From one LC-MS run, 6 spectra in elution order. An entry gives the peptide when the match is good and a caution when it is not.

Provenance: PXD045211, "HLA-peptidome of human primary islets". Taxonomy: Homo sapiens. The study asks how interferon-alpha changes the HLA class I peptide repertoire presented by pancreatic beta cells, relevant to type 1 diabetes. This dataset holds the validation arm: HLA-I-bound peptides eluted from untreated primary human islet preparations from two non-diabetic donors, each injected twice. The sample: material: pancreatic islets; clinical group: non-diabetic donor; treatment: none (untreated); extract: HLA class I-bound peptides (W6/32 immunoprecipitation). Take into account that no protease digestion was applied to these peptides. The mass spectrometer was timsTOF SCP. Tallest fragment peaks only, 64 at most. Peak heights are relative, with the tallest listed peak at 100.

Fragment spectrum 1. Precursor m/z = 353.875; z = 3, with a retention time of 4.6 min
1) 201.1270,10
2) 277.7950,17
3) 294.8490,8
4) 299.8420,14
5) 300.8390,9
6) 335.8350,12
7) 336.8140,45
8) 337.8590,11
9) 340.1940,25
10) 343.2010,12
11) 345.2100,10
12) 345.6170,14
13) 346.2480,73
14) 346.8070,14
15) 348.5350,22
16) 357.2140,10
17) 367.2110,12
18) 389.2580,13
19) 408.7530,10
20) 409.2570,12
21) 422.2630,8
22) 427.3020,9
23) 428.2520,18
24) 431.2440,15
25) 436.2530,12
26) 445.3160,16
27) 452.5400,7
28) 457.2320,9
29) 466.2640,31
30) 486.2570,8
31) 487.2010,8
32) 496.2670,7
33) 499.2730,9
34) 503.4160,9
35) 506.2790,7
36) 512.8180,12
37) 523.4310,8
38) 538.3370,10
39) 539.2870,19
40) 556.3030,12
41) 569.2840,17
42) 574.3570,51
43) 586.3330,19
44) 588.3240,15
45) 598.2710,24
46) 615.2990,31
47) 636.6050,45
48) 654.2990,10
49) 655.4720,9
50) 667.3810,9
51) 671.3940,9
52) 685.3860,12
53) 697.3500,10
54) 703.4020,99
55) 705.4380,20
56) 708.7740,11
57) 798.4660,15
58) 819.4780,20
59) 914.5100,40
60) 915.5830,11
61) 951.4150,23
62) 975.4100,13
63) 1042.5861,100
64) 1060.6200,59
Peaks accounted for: 346.2480 [y(3) +KAK], 445.3160 [y(4) +V], 574.3570 [y(5) +E], 703.4020 [y(6) +E], 408.7530 [y(7)++ +L], 466.2640 [y(8)++ +D], 357.2140 [b(3) +KDL], 486.2570 [b(4) +E], 615.2990 [b(5) +E], 201.1270 [y(2)-NH3], 427.3020 [y(4)-H2O], 685.3860 [y(6)-H2O], 343.2010 [y(6)-H2O++], 798.4660 [y(7)-H2O], 340.1940 [b(3)-NH3], 598.2710 [b(5)-NH3], 697.3500 [b(6)-NH3], 428.2520 [int. EVKA], 487.2010 [int. DLEE]
Hits:
1. KDLEEVKAK (confidence 90%)
2. KLDEEVKAK (confidence 5%)
From protein: Apolipoprotein A-I (APOA1, P02647)
Taxon: Homo sapiens

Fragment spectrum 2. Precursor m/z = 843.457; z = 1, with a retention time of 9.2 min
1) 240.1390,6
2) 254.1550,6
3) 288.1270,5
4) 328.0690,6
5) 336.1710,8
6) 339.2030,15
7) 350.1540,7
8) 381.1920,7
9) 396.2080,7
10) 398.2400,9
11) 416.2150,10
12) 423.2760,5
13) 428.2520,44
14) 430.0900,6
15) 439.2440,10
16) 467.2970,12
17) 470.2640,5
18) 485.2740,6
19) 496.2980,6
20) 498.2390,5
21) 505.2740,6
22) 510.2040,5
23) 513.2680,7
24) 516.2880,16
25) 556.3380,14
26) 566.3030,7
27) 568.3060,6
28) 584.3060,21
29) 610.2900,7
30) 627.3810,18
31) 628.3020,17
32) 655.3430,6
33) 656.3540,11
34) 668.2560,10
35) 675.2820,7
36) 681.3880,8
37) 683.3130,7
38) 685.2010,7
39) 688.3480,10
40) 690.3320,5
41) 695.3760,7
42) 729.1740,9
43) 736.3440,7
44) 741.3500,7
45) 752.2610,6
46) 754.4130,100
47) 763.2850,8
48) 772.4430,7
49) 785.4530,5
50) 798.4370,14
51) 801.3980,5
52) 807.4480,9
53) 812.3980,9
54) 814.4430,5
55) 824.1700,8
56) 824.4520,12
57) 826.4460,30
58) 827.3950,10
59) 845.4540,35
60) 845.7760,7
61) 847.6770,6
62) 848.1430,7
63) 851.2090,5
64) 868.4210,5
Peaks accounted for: 428.2520 [y(5)], 627.3810 [y(7) +AK], 416.2150 [b(4)], 513.2680 [b(5) +P], 584.3060 [b(6) +A], 655.3430 [b(7) +A], 754.4130 [b(8) +V], 485.2740 [a(5)], 240.1390 [int. PAA], 339.2030 [int. PAAV]
Hits:
1. SEAKPAAVA (confidence 95%)
From protein: Talin-1 (TLN1, Q9Y490)
Taxon: Homo sapiens

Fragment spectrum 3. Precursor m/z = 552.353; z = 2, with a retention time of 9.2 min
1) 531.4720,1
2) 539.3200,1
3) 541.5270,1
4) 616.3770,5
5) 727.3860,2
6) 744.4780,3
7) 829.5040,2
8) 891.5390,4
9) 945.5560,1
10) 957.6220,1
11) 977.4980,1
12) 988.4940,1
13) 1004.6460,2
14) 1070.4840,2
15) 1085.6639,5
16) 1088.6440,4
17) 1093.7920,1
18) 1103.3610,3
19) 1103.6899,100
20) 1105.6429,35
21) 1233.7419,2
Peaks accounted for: 616.3770 [y(6)], 744.4780 [y(7) +K], 891.5390 [y(8) +F], 1004.6460 [y(9) +L], 829.5040 [b(8)], 957.6220 [b(9) +K], 1103.6899 [prec]
Hits:
1. VLFKGQGVKK (confidence 65%)
2. VLFKKAKNGV (confidence 25%)

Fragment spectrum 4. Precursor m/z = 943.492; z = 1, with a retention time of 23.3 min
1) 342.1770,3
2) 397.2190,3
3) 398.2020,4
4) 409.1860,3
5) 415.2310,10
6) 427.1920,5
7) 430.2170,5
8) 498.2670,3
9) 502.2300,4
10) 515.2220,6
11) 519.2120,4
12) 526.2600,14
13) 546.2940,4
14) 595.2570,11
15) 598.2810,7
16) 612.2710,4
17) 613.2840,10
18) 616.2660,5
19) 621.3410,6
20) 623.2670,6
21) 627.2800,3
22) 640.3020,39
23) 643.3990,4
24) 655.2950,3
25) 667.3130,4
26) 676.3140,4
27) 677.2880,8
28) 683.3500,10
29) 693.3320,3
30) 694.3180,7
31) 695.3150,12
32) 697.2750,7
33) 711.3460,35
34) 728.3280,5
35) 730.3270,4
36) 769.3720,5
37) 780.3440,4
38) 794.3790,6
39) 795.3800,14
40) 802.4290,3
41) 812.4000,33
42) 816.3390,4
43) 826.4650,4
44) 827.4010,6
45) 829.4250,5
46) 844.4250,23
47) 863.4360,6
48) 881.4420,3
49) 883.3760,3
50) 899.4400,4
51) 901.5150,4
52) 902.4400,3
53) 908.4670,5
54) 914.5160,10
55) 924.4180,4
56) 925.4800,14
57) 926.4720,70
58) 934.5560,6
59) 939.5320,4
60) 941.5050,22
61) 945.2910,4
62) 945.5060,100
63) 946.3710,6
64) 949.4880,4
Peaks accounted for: 546.2940 [y(5)], 844.4250 [y(8) +PNS], 398.2020 [b(4)], 526.2600 [b(5) +Q], 640.3020 [b(6) +N], 711.3460 [b(7) +A], 812.4000 [b(8) +T], 730.3270 [y(7)-NH3], 827.4010 [y(8)-NH3], 623.2670 [b(6)-NH3], 693.3320 [b(7)-H2O], 694.3180 [b(7)-NH3], 794.3790 [b(8)-H2O], 795.3800 [b(8)-NH3], 498.2670 [a(5)], 683.3500 [a(7)], 925.4800 [prec-H2O], 926.4720 [prec-NH3], 427.1920 [int. PNSQ], 612.2710 [int. PNSQNA]
Hits:
1. VPNSQNATI (confidence 95%)
From protein: Tandem C2 domains nuclear protein (TC2N, Q8N9U0)
Taxon: Homo sapiens

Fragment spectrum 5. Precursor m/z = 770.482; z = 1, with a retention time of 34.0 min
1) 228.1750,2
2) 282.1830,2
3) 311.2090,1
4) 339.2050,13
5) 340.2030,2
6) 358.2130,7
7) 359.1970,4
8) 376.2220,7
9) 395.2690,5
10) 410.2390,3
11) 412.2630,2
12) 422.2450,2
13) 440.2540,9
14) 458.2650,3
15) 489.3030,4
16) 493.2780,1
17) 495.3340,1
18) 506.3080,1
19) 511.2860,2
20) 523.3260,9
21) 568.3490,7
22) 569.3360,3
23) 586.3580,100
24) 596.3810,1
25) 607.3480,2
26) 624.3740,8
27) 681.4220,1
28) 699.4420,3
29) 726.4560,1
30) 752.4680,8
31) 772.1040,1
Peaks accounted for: 376.2220 [y(3) +QTK], 489.3030 [y(4) +L], 586.3580 [y(5) +P], 699.4420 [y(6) +L], 282.1830 [b(3) +ALP], 395.2690 [b(4) +L], 523.3260 [b(5) +Q], 624.3740 [b(6) +T], 358.2130 [y(3)-H2O], 568.3490 [y(5)-H2O], 569.3360 [y(5)-NH3], 607.3480 [b(6)-NH3], 495.3340 [a(5)], 596.3810 [a(6)], 752.4680 [prec-H2O], 339.2050 [int. PLQ], 440.2540 [int. PLQT], 340.2030 [int. PLQ M+1]
Hits:
1. ALPLQTK (confidence 90%)

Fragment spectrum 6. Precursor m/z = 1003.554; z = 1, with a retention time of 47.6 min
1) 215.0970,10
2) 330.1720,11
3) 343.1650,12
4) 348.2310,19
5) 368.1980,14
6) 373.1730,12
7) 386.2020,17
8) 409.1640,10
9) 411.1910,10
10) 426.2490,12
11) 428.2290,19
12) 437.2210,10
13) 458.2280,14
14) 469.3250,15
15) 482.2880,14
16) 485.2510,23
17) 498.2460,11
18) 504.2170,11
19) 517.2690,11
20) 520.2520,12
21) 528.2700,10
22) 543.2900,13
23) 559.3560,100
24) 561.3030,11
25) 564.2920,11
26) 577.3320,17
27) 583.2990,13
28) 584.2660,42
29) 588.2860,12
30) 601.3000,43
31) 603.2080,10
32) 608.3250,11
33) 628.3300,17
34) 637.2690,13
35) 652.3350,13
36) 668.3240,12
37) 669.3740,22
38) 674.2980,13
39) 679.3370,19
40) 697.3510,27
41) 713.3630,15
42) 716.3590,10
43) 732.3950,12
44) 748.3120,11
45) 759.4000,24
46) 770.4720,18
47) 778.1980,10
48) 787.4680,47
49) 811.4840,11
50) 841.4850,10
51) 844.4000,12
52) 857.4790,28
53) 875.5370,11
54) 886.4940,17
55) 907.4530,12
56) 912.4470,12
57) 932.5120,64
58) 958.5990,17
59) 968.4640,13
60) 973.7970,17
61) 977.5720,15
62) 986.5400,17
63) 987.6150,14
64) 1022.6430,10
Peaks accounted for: 559.3560 [y(5)], 787.4680 [y(7) +LD], 330.1720 [b(3) +SEL], 601.3000 [b(5) +DR], 583.2990 [b(5)-H2O], 584.2660 [b(5)-NH3], 697.3510 [b(6)-NH3], 986.5400 [prec-NH3]
Hits:
1. SELDRLLSA (confidence 90%)
From protein: Pleckstrin homology domain-containing family M member 2 (PLEKHM2, Q8IWE5)
Taxon: Homo sapiens